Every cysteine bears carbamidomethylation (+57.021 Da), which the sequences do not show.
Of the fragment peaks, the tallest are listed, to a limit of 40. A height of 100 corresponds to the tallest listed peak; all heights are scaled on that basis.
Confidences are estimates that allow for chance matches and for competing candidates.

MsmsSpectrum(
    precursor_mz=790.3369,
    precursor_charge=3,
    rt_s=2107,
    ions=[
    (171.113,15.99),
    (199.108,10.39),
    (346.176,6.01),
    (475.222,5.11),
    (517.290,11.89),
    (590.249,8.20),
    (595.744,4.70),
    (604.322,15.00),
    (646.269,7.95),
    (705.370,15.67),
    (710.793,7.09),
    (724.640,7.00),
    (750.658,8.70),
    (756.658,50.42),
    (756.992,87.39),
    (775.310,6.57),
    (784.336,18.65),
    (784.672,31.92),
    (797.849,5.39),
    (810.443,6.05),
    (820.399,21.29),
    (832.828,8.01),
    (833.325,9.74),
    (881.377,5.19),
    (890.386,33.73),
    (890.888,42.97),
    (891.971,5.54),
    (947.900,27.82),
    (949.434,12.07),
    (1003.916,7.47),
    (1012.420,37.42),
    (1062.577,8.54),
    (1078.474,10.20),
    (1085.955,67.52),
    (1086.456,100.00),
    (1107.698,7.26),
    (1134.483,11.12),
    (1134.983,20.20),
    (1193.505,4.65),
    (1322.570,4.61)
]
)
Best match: TPFEDWRDEDEEDTSGWVR
Probability: 99%
PTMs: none
Chemical formula: C102H141N27O39
Calculated monoisotopic mass: 2367.9880 Da
Precursor error: +0.4 ppm
Intensity explained: 93%
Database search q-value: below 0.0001
Source protein: NADH-quinone oxidoreductase subunit I (nqo9, A0A0D8FXH4)
Protein positions: 147-165
Protein's organism: Ferrimicrobium acidiphilum
Order not shown by the fragments: W6-E9, G16-R19
Marked peaks: a_2 171.113; b_2 199.108; b_3 346.176; b_4 475.222; y_4 517.290; b_5 590.249; y_5 604.322; b_10^2 646.269; y_6 705.370; b_11^2 710.793; y_18^3 756.658; y_18^3 iso1 756.992; b_12^2 775.310; p-18^3 784.336; p-17^3 784.672; y_7 820.399; b_13^2 832.828; b_13^2 iso1 833.325; y_14-18^2 881.377; y_14^2 890.386; y_14^2 iso1 890.888; y_15^2 947.900; y_8 949.434; y_16-17^2 1003.916; y_16^2 1012.420; y_9 1078.474; y_17^2 1085.955; y_17^2 iso1 1086.456; y_18^2 1134.483; y_18^2 iso1 1134.983; y_10 1193.505

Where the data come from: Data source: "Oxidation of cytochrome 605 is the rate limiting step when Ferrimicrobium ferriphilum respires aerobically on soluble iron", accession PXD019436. The sample originates from Ferrimicrobium acidiphilum DSM 19497. Sample details: strain: DSM 19497; material: cells. The sample was digested using trypsin. Note that the data were acquired on Orbitrap Fusion with HCD fragmentation.